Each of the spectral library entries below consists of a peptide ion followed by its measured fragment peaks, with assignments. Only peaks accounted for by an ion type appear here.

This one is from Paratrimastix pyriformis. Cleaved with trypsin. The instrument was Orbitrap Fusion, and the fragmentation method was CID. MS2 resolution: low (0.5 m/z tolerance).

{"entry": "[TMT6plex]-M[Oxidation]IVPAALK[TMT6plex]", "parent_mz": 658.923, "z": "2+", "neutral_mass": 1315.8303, "m_z": [376.35,377.24,489.43,490.36,560.44,589.41,728.45,827.64,940.70], "ab": [12,12,9,13,5,49,100,24,18], "ion": ["y1","b1","y2","b2","y3","b3","y5","y6","y7"]}
Posterior probability: 99%

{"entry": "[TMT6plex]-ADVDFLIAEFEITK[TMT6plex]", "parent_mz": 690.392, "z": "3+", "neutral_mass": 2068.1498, "m_z": [376.37,377.24,477.27,478.14,502.34,537.99,590.36,602.30,675.87,719.33,740.35,797.06,847.53,866.61,890.49,1003.70,1066.78,1074.81,1203.81], "ab": [56,3,48,4,8,15,18,21,21,11,25,70,100,7,7,11,2,5,9], "ion": ["y1","y1 M+1","y2","y2 M+1","b7^2+","b8^2+","y3 or y8^2+","b9^2+ or a4","b10^2+","y4","b11^2+","b12^2+","b13^2+","y5","b6","b7","y7","b8","b9"]}
Posterior probability: 99%

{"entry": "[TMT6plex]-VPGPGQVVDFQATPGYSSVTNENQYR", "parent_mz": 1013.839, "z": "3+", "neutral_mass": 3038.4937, "m_z": [329.26,338.25,580.33,613.50,713.06,758.27,763.51,808.48,823.35,824.38,922.20,924.50,925.52,963.71,964.64,1023.49,1049.63,1078.63,1079.69,1110.58,1111.56,1197.70,1198.73,1221.95,1225.77,1226.80,1351.99,1353.91,1354.79,1356.52,1424.92,1425.83,1497.80,1514.84,1515.82,1525.96,1526.97,1615.77], "ab": [30,12,14,8,100,93,58,48,16,11,24,51,18,22,13,10,12,20,14,16,13,50,21,11,19,10,24,21,9,14,34,24,12,96,55,80,58,12], "ion": ["b1","y2","y4","b10^2+","b12^2+","y13^2+","b13^2+","y14^2+","y6","y6 M+1","b16^2+","y7","y7 M+1","b8","b8 M+1","y8","b19-18^2+","b9","b9 M+1","y9","y9 M+1","y10","y10 M+1","b22-18^2+ or y22-18^2+","b10","b10 M+1","b24^2+","b11","b11 M+1","y25^2+","b12","b12 M+1","y13-17","y13","y13 M+1","b13","b13 M+1","y14"]}
Posterior probability: 99%

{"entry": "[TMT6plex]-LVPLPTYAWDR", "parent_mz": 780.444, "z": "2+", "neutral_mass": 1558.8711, "m_z": [315.34,343.36,414.30,442.38,443.49,624.42,652.42,771.53,908.51,1013.77,1084.80,1100.60,1118.67,1119.85,1217.77,1218.68,1270.86,1385.92,1386.84], "ab": [11,35,8,44,1,2,11,5,12,2,6,1,100,17,22,2,2,14,1], "ion": ["a1","b1","a2","b2","b2 M+1","a4","b4","p-18^2+","y7","b7","b8","y9-18","y9","y9 M+1","y10","y10 M+1","b9","b10","b10 M+1"]}
Posterior probability: 99%

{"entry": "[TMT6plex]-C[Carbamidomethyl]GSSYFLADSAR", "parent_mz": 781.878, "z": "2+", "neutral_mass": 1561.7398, "m_z": [316.27,333.20,362.23,390.26,431.37,447.17,519.21,534.43,593.33,603.27,615.43,621.28,632.29,756.36,766.53,772.90,931.45,942.65,1029.54,1044.52,1045.47,1115.65,1173.68,1230.72,1317.73,1370.81,1388.75,1389.75], "ab": [3,48,7,12,2,5,5,8,4,6,2,11,6,11,12,29,33,7,8,26,2,14,25,100,6,4,6,3], "ion": ["y3-17","y3","a1","b1","y4-17","b2","y5","b3","a4","b4-18","y6-17","b4","y6","a5","b5-18","p-18^2+","b6","y8","y9","b7","b7 M+1","b8","y11","b9","b10","b11-18","b11","b11 M+1"]}
Posterior probability: 99%